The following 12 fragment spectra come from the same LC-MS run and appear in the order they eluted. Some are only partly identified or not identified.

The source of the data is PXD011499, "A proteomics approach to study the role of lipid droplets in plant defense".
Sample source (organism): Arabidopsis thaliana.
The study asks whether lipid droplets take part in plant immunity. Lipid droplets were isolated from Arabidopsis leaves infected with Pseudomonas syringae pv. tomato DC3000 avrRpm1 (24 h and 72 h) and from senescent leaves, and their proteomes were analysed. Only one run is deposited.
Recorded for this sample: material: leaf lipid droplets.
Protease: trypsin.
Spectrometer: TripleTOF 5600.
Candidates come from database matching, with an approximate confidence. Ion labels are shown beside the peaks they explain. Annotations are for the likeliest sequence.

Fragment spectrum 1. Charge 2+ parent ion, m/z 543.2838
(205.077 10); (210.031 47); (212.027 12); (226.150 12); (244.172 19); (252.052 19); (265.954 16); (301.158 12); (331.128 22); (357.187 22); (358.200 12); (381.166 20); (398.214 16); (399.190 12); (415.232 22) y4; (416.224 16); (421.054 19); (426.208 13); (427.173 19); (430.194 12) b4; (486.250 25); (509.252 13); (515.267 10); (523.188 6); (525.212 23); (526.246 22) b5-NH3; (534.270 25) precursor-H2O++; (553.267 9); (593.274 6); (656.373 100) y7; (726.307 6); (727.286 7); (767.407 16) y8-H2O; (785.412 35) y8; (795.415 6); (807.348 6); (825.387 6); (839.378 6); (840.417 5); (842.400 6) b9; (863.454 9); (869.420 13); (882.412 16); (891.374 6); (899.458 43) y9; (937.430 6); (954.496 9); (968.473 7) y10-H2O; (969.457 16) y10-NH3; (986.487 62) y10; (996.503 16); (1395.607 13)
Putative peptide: VSNELGAGNPK, 99%

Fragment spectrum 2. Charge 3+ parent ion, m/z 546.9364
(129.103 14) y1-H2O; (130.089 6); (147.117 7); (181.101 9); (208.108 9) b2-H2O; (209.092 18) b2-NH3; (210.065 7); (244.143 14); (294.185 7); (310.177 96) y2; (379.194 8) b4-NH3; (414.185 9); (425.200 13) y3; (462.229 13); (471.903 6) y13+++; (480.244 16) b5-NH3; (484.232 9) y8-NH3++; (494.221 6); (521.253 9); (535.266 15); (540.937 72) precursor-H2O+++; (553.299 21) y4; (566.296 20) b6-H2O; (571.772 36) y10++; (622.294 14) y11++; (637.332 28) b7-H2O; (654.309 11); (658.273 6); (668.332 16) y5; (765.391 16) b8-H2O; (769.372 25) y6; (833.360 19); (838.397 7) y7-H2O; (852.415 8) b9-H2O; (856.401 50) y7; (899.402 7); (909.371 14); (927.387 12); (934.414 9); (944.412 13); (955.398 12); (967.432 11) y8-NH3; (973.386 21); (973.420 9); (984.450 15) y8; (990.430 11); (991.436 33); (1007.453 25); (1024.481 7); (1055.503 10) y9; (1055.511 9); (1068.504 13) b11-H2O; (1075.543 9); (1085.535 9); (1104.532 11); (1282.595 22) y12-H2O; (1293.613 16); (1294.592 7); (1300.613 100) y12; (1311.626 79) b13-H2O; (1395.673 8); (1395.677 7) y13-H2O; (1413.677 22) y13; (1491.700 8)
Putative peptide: QPIGTSAQSTDKDYK, 99%

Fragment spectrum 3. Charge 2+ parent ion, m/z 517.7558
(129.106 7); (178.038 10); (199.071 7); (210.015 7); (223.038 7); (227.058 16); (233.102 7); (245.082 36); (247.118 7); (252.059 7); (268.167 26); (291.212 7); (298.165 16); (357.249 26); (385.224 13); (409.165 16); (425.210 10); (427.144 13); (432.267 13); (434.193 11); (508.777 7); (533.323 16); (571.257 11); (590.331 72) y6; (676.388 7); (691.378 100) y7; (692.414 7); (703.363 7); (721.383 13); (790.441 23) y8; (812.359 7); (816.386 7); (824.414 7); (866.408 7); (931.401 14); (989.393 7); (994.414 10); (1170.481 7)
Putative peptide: EDVTGTVSAR, 90%

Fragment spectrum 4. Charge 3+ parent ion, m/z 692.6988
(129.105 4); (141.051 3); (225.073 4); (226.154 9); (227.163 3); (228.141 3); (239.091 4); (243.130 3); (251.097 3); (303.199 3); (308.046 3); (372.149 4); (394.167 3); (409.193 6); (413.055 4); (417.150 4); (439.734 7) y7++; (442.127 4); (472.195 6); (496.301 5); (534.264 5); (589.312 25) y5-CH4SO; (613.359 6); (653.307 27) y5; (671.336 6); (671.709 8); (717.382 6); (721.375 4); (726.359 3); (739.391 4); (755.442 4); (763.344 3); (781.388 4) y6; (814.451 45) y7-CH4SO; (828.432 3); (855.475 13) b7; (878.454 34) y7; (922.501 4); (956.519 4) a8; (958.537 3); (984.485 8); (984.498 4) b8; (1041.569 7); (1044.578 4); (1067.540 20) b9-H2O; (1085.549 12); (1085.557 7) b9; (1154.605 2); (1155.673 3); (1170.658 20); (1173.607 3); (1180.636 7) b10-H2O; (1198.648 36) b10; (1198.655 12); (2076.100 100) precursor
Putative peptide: KVRNDLEETLPKPYM(ox)AR, 90%

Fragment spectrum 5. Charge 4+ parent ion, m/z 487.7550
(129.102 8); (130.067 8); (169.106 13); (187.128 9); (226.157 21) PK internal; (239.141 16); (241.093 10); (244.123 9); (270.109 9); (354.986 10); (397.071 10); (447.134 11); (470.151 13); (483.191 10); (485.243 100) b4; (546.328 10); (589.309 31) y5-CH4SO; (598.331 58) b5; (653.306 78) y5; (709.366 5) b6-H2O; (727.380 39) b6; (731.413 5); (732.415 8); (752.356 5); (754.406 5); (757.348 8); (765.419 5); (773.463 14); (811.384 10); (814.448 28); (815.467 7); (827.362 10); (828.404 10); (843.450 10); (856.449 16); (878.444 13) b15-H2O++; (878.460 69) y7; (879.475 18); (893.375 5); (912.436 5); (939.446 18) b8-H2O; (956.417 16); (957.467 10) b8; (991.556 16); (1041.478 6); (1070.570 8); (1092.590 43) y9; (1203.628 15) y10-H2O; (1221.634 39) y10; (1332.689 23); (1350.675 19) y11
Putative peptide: VRNDLEETLPKPYM(ox)AR, 90%

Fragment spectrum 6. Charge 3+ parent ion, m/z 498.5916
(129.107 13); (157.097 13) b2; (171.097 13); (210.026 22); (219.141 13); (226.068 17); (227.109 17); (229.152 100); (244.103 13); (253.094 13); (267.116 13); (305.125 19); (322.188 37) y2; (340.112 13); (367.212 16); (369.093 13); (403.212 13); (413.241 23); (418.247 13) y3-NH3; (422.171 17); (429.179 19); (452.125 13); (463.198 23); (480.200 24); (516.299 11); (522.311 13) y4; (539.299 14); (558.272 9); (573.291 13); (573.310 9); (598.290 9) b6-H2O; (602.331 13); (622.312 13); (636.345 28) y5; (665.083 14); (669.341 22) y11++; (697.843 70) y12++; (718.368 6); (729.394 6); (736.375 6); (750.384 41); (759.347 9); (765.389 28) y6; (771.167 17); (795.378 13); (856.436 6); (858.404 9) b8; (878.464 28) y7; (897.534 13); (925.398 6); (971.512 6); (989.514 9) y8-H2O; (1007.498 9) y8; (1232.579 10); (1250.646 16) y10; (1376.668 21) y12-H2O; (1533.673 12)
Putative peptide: VGSDKELENSLFR, 99%

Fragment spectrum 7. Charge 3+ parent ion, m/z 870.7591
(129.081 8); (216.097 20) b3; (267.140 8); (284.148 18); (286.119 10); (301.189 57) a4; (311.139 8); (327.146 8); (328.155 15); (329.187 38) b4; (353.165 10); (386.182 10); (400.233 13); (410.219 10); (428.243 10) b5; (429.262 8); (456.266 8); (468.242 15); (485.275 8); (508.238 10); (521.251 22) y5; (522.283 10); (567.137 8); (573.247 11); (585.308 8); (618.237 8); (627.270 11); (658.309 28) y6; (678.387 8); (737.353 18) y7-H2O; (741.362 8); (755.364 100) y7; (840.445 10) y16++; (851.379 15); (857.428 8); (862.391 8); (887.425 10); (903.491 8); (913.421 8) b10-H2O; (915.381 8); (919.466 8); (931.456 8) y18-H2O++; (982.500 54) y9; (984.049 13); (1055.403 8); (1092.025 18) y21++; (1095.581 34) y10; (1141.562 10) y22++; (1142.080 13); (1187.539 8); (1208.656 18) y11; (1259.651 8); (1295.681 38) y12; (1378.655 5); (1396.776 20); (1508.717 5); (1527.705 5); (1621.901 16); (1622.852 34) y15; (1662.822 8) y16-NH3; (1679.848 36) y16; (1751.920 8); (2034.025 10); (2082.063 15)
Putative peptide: SAGIVTDSEAGPETSLLLNPHEGSTK, 90%

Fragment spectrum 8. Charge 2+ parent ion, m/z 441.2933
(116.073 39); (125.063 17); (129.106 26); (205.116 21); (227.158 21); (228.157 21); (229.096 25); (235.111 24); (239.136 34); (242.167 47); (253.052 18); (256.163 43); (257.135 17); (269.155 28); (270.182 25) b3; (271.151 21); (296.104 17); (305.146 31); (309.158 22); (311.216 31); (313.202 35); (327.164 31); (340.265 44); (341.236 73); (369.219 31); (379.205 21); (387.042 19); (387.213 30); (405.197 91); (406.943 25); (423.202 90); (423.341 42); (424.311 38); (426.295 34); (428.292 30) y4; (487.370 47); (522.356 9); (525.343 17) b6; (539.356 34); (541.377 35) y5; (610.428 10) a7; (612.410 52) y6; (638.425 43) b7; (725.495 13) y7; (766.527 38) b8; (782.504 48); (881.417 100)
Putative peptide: VGIALALKP, 65%; VGLALALKP, 30%

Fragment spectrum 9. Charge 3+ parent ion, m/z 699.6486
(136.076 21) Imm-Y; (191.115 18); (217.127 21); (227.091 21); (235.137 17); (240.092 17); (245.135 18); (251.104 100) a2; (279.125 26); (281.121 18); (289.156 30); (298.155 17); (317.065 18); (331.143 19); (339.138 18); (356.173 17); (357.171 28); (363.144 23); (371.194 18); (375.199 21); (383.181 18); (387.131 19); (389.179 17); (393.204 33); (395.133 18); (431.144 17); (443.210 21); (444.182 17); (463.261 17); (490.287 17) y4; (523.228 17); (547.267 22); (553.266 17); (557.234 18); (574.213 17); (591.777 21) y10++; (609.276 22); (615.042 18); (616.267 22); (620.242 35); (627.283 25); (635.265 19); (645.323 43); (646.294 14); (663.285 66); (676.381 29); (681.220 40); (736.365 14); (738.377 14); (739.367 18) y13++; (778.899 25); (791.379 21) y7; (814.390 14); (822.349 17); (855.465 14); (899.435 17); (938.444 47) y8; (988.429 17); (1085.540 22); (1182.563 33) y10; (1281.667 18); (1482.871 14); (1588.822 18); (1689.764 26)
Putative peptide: DYEDPPPTPFFDADELTK, 90%

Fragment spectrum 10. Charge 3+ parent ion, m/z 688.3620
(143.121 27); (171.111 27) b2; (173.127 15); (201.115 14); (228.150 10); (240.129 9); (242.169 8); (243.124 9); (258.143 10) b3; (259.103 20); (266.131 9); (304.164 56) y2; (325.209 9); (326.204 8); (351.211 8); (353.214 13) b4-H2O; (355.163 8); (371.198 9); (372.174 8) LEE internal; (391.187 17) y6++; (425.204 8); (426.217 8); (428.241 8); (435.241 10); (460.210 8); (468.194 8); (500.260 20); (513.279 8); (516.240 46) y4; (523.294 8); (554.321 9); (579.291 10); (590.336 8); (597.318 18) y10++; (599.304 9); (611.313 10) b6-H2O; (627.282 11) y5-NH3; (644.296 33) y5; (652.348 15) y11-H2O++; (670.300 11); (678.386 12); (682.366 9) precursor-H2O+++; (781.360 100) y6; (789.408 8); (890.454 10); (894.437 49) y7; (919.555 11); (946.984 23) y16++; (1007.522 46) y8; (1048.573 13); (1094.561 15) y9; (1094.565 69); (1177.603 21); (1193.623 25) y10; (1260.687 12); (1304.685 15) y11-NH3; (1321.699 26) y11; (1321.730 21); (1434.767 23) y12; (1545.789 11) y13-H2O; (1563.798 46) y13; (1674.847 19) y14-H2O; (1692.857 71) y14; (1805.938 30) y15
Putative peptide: GLSLEEIQVSLIHQPDER, 99%

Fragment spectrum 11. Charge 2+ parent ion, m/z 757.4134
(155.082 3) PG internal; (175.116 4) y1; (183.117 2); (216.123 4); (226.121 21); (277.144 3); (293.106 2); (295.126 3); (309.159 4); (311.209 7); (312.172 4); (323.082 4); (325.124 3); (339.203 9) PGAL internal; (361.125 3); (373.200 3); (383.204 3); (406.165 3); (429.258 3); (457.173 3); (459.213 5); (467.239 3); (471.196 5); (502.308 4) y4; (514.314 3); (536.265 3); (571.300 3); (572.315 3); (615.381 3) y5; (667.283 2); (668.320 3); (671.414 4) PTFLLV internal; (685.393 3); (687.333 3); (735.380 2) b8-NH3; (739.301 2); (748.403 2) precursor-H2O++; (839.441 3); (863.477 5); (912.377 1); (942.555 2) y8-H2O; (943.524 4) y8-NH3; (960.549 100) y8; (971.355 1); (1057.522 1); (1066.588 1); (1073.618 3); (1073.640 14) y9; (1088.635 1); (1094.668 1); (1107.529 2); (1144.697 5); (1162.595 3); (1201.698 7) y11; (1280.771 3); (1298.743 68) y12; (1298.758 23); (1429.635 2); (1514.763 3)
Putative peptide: SQPGALPTFLLVDR, 99%

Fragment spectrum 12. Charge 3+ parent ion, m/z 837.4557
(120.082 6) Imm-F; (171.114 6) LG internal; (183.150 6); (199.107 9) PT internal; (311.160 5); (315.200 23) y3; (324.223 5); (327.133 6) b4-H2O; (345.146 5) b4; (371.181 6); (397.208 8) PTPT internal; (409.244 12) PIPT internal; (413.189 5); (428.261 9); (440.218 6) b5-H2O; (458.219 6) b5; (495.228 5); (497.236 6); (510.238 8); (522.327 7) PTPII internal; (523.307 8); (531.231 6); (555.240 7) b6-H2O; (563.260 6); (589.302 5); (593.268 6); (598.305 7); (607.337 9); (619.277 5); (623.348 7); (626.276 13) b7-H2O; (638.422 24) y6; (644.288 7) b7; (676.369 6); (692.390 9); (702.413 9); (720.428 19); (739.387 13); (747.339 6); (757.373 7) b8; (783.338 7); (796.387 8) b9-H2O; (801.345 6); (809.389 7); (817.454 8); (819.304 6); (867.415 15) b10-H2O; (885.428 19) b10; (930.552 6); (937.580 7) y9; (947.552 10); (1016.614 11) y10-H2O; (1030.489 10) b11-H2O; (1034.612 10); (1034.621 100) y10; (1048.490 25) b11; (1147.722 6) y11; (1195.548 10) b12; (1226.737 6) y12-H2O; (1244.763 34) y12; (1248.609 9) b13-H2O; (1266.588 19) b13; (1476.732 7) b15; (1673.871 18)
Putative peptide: EGSAIDALGAYFAPIPTPTPIIPAK, 99%